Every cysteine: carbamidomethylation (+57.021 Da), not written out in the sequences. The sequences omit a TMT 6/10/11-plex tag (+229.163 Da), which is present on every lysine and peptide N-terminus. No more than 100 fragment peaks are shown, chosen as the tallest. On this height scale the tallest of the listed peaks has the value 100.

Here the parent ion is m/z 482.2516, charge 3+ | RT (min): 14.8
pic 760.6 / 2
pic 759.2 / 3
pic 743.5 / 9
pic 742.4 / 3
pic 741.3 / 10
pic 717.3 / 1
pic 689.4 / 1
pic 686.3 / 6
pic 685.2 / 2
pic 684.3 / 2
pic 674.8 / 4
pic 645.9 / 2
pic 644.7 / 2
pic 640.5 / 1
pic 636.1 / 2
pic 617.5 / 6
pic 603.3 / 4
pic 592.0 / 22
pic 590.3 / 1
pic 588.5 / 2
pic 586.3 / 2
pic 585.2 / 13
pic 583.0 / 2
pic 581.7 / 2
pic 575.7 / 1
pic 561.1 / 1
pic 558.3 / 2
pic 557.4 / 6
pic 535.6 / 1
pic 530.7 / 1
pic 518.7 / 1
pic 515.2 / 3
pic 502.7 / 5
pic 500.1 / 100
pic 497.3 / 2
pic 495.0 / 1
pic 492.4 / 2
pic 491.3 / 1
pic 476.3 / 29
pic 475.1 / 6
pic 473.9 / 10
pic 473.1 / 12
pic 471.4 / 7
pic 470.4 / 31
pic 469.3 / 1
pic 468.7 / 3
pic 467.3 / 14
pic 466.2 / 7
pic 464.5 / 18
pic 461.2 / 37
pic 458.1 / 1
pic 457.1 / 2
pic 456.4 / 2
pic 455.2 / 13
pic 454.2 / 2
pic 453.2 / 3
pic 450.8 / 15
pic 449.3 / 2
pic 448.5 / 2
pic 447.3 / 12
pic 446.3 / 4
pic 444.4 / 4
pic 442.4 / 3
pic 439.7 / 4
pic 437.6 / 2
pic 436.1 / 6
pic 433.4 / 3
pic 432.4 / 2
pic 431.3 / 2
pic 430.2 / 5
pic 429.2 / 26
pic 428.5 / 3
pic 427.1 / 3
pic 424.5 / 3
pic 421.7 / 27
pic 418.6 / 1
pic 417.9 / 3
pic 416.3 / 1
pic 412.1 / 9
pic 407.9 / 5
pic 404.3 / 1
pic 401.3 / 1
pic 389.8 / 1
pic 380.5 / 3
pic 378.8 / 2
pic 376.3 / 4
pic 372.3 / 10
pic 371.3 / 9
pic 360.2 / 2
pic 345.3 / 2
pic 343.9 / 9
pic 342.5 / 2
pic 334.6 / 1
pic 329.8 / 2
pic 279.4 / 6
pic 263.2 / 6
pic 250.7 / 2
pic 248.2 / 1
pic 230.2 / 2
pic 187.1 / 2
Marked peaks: 263.2 is y2 | 447.3 is y4 | 603.3 is y5 | 473.1 is y9^2 | 429.2 is b2 | 557.4 is b4 | 686.3 is b5 | 743.5 is b6 | 372.3 is b6^2 | 421.7 is b7^2 | 500.1 is b8^2 | 592.0 is b10^2 | 585.2 is y5-H2O | 371.3 is y7-H2O^2 | 476.3 is precursor-H2O^3 | 430.2 is b2 isotope | 558.3 is b4 isotope
Peptide: AQAGEGVRPSPM[Oxidation]
Estimated confidence: 0.65
Could also be: AQAGEGVRPSP[Oxidation]M, probability 0.30

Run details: In terms of species, the sample is from Homo sapiens. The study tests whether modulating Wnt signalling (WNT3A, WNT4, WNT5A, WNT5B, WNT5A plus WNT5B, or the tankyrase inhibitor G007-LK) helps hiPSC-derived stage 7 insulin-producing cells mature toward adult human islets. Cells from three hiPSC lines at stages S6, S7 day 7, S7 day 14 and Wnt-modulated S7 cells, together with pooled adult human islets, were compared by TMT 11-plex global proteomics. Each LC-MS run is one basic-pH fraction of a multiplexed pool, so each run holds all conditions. The sample: run type: fraction series; material: hiPSC-derived pancreatic endocrine cells and adult pancreatic islets (mixed in TMT pool); extract: basic pH reversed-phase peptide fraction. The sample was digested using trypsin. The spectra come from Orbitrap Fusion, and fragmentation was by CID. Expect fragment mass errors of up to 0.5 m/z.